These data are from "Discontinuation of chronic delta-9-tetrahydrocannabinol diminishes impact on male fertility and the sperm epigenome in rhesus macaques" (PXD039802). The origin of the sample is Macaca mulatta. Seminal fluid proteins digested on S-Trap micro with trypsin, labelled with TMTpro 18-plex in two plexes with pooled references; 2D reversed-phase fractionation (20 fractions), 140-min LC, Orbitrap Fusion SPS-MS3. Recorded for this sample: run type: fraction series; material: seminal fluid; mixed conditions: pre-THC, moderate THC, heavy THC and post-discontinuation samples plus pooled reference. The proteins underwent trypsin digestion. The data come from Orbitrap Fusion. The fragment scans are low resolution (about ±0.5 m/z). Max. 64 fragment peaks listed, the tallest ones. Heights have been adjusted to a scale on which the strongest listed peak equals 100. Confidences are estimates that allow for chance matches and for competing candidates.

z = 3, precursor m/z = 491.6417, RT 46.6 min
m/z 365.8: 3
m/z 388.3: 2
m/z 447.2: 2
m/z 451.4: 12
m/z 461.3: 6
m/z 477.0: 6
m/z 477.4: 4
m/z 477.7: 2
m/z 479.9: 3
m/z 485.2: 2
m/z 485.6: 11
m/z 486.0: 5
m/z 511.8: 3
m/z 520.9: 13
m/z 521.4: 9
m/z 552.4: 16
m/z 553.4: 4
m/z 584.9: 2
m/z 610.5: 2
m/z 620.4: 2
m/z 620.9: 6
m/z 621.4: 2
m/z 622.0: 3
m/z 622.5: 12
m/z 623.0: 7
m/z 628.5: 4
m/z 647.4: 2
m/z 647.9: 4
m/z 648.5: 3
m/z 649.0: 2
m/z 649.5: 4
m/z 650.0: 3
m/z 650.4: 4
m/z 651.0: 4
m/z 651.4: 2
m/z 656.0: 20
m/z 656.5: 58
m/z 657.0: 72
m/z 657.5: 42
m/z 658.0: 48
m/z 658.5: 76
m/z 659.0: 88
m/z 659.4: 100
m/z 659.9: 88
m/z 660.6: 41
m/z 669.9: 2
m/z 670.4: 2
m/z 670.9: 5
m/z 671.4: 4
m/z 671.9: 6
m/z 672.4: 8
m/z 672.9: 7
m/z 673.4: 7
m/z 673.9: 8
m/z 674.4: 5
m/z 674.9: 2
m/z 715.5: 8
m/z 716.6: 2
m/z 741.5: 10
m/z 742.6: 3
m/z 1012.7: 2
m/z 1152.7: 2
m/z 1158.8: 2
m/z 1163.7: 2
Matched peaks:
451.4 → y1
485.6 → p-H2O^3+
511.8 → b6^2+
552.4 → y2
553.4 → y2 iso1
628.5 → b3-NH3
715.5 → y3
716.6 → y3 iso1
741.5 → b4-NH3
742.6 → b4-NH3 iso1
1012.7 → y6
Likeliest peptide: [+304.2071]-RPSLYTK[+304.2071] (confidence 0.90)
PTMs: a TMTpro tag on the N-terminus and a TMTpro tag on K7
Monoisotopic mass: 1471.9008 Da
Error: +1.7 ppm
Bond coverage: 4 of 6
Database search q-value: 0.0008
Neutral mass: 1471.903 Da